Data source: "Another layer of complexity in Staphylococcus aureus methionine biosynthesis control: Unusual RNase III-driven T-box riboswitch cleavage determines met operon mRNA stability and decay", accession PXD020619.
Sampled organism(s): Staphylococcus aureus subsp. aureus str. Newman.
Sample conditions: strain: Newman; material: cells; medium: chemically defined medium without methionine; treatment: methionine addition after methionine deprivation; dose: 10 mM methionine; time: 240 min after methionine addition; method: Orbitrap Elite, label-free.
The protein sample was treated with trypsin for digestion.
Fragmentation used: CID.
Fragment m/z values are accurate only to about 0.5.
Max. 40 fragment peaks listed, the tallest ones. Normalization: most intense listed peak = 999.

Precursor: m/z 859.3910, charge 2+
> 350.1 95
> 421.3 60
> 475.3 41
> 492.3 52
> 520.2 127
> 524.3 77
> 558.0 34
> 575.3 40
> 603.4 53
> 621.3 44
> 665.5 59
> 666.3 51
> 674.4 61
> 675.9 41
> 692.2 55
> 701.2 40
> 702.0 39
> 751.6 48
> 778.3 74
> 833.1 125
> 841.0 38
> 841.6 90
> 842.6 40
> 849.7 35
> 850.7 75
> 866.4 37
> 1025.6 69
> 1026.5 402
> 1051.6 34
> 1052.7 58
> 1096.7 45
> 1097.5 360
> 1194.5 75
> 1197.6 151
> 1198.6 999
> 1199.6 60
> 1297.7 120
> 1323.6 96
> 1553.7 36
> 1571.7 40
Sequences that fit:
- YADAVTAC[+57.0215]DNIQ[+0.9840]TFK - high, 95%
Formula: C74H112N18O27S
Calculated mass: 1716.7665 Da
Matched intensity: 74%
Bonds covered: 10 of 14
Precursor neutral mass: 1716.767 Da
Labelled peaks: 350.1 = b3, 421.3 = b4, 492.3 = a5, 520.2 = b5, 524.3 = y4, 603.4 = b6-H2O, 621.3 = b6, 674.4 = b7-H2O, 675.9 = y12-H2O 2+, 692.2 = b7, 751.6 = y6, 850.7 = prec-H2O 2+, 866.4 = y7, 1026.5 = y8, 1097.5 = y9, 1194.5 = b11, 1198.6 = y10, 1199.6 = y10 isotope, 1297.7 = y11, 1323.6 = b12, 1553.7 = b14-H2O, 1571.7 = b14